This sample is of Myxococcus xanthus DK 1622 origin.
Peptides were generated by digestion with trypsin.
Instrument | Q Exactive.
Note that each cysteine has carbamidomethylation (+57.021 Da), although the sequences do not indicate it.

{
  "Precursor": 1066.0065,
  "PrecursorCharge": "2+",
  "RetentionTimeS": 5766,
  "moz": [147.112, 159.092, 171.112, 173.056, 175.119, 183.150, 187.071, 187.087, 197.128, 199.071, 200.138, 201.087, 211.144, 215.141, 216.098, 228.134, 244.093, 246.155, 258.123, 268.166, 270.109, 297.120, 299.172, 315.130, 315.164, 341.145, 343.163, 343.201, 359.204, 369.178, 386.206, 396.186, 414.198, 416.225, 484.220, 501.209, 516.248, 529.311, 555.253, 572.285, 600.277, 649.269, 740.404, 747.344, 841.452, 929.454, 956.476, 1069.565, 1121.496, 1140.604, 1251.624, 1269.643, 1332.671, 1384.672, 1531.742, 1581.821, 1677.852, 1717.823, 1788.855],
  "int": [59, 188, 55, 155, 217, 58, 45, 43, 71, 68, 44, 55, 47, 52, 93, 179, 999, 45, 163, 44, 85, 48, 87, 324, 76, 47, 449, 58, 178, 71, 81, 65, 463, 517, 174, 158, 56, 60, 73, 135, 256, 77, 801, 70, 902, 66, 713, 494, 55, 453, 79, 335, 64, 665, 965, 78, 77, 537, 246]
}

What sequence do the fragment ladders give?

The precursor at m/z 1066.0065 with charge 2+ has a neutral mass of 2129.998 Da.

y series read C-terminus first; origin at water plus a proton (19.018):
y1 175.119: +156.101 = R
y3 359.204: +184.085 = possibly P + S
y4 416.225: +57.021 = G
y5 529.311: +113.086 = L/I
y7 740.404: +211.093 = possibly N + P
y8 841.452: +101.048 = T
y9 956.476: +115.024 = D
y10 1069.565: +113.089 = L/I
y11 1140.604: +71.039 = A
y12 1269.643: +129.039 = E
y13 1384.672: +115.029 = D
y14 1531.742: +147.070 = F
y15 1717.823: +186.081 = W
y16 1788.855: +71.032 = A
Final y -> MH+: 342.15 = residues not identified by this step

From a start of one proton (1.007), the b ions read from the N-terminal end:
b2 173.056: +172.049 = possibly D + G
b3 244.093: +71.037 = A
b4 343.163: +99.070 = V
b5 414.198: +71.035 = A
b6 600.277: +186.079 = W
b7 747.344: +147.067 = F

What the steps support is (172.049 Da)AVAWFDEALDT(211.093 Da)LG(184.085 Da)R; they leave the rest open. Each L may be isoleucine.

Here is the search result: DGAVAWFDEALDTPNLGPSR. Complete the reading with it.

DG weighs 172.048, for the gap of 172.049.
PN weighs 211.096, for the gap of 211.093.
PS weighs 184.085, for the gap of 184.085.
The peptide's calculated mass is 2130.002 Da.

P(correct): 0.99
Peak labels: 244.093 [b3], 1531.742 [y14], 841.452 [y8], 740.404 [y7], 956.476 [y9], 1384.672 [y13], 1717.823 [y15], 416.225 [y4], 1069.565 [y10], 414.198 [b5], 1140.604 [y11], 343.163 [b4], 1269.643 [y12], 600.277 [b6], 1788.855 [y16], 175.119 [y1], 159.092 [immonium W], 228.134 [int. NL], 359.204 [y3], 258.123 [int. AW], 173.056 [b2], 572.285 [a6], 216.098 [a3], 299.172 [int. GAVA], 386.206 [a5], 1251.624 [y12-H2O], 315.164 [a4], 747.344 [b7], 396.186 [b5-H2O], 529.311 [y5], 201.087 [int. EA], 171.112 [int. AV], 200.138 [int. NL-CO], 268.166 [int. LGP]